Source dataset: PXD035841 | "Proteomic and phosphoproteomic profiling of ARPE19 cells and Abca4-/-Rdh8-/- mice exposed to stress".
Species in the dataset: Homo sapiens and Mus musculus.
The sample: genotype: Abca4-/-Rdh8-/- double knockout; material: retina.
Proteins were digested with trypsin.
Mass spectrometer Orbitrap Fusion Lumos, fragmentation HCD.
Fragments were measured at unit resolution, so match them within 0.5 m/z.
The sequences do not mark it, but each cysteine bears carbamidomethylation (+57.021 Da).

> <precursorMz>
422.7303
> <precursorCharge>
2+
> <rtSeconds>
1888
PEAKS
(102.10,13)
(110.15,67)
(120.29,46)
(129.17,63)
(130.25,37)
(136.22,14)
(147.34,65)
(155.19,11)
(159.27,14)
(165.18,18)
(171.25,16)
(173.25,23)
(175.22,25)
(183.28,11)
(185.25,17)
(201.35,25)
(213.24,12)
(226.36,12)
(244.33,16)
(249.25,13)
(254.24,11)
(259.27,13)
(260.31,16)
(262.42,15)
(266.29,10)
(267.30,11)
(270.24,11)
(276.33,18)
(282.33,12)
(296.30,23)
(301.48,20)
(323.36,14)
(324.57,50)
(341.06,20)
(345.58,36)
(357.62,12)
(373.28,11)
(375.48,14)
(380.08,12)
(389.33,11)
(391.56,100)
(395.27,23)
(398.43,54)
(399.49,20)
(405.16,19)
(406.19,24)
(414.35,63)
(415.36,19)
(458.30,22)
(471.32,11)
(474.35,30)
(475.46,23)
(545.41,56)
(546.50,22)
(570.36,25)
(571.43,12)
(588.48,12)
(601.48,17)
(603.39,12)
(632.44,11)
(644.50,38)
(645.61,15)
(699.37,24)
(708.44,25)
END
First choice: EAVAEAVR (prob. 98%)
Formula: C35H61N11O13
Share of listed intensity explained: 15%
Cleavages seen: 4 of 7
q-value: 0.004
Protein match: Serine--tRNA ligase, mitochondrial (Sars2, Q9JJL8)
Residues: 111-118
Observed mass: 843.446 Da
Labelled peaks: 175.22 y1, 474.35 y4, 545.41 y5, 644.50 y6, 282.33 b3-18, 102.10 a1, 173.25 a2, 546.50 y5 M+1, 645.61 y6 M+1